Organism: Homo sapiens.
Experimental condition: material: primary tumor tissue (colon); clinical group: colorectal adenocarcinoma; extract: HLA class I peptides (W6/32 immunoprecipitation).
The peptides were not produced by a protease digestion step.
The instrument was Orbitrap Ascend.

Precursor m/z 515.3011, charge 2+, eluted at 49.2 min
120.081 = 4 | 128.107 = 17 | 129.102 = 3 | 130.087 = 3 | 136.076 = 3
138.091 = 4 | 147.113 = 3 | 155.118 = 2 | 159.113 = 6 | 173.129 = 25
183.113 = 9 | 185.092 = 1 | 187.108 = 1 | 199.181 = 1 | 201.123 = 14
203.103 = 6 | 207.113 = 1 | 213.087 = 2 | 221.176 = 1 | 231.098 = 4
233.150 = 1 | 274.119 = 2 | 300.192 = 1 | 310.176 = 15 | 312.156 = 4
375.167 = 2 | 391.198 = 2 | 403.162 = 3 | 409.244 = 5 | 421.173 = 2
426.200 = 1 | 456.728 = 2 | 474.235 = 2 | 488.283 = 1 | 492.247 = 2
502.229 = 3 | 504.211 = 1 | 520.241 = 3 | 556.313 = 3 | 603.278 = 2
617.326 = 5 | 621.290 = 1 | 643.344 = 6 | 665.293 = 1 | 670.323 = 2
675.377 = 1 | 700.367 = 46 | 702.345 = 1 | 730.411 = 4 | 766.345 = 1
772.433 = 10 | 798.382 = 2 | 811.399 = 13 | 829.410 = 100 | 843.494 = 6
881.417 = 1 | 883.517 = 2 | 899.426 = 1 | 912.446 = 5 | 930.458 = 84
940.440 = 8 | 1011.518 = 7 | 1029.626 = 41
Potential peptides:
1. SVLIEVQNK, 0.90
Modifications: none
Molecular formula: C45H80N12O15
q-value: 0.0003
From protein: Fasciculation and elongation protein zeta-2 (FEZ2, Q9UHY8)
Organism: Homo sapiens
Peaks accounted for:
843.494 y7
159.113 a2
617.326 y5
730.411 y6
129.102 y1-H2O
147.113 y1
130.087 y1-NH3
187.108 b2
488.283 y4
300.192 b3
Likely interfering peptide: VTEGSFVYK (2+, m/z 515.27): b2 201.123, y2 310.176, y3 409.244, y4 556.313, b6 621.290, y5 643.344, y6 700.367, y7 829.410, y8 930.458